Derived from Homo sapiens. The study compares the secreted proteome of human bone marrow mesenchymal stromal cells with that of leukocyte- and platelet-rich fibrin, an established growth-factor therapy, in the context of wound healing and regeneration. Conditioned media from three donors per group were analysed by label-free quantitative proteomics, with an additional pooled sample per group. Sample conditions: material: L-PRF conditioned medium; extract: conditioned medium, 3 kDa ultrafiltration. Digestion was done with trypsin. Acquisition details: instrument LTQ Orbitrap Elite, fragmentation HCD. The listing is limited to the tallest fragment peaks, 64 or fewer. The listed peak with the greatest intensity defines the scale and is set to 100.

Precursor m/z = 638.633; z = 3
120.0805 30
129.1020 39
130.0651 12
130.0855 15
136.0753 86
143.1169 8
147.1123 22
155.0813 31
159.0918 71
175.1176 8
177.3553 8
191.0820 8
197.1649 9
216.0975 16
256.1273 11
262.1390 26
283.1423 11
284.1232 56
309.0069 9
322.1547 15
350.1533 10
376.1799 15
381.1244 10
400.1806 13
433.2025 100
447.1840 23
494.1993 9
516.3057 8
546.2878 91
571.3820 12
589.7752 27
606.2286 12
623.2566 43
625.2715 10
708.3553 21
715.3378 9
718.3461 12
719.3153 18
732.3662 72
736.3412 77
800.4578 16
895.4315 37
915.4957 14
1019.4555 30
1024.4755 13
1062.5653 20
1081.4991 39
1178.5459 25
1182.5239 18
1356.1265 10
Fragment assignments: y4+ 433.2025, y5+ 546.2878, Imm-Y 136.0753, b6+ 736.3412, y6+ 732.3662, Imm-W 159.0918, int. PGE 284.1232, b5+ 623.2566, y1-H2O+ 129.1020, y9+ 1081.4991, y7+ 895.4315, int. PG 155.0813, b9+ 1019.4555, y10++ 589.7752, y2+ 262.1390, y10+ 1178.5459, int. PGEY 447.1840, y1+ 147.1123, b6-NH3+ 719.3153, b10+ 1182.5239, y3+ 376.1799, y1-NH3+ 130.0855, y8+ 1024.4755, int. LGND 400.1806, b5-NH3+ 606.2286, int. YC[+57.0215]G 381.1244, y6-NH3+ 715.3378
Suggested sequence: KNYC[+57.0215]GLPGEYWLGNDK (confidence 0.99)
Modified residues: carbamidomethylation on C4
Protein match: Fibrinogen beta chain (FGB, P02675)
Protein positions: 313-328
Species: Homo sapiens
Neutral mass: 1912.877 Da
Specificity: one end was not made by the enzyme
Residues whose order the peaks leave open: K1-G5